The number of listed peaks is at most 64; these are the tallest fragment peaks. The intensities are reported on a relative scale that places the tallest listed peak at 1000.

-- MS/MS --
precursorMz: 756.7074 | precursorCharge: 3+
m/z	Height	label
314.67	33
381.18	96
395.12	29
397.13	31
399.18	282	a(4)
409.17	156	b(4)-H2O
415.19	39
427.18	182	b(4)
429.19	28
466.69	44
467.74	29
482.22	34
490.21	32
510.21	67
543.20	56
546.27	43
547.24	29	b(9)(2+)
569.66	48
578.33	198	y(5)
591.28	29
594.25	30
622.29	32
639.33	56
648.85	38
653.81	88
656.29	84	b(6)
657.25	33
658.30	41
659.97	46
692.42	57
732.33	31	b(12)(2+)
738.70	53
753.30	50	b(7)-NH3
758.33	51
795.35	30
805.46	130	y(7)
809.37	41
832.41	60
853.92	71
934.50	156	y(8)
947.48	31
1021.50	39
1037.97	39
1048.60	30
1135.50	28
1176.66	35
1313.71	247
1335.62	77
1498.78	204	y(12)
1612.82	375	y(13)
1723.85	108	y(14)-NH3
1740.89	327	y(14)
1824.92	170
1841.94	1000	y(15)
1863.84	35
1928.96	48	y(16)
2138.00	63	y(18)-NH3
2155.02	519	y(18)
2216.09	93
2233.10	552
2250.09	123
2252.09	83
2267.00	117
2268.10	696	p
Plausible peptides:
#1 IN[-17.0265]ESTQNWHQLENIGNFIK - 70%
Precursor neutral mass: 2267.100 Da

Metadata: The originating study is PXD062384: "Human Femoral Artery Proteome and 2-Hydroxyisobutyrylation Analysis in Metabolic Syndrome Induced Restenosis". The sample material stems from Homo sapiens. Peptides were generated by digestion with trypsin. The instrument used was timsTOF Pro. Peaks come from MaxQuant's processed lists, in which most multiply charged fragments are given as 1+.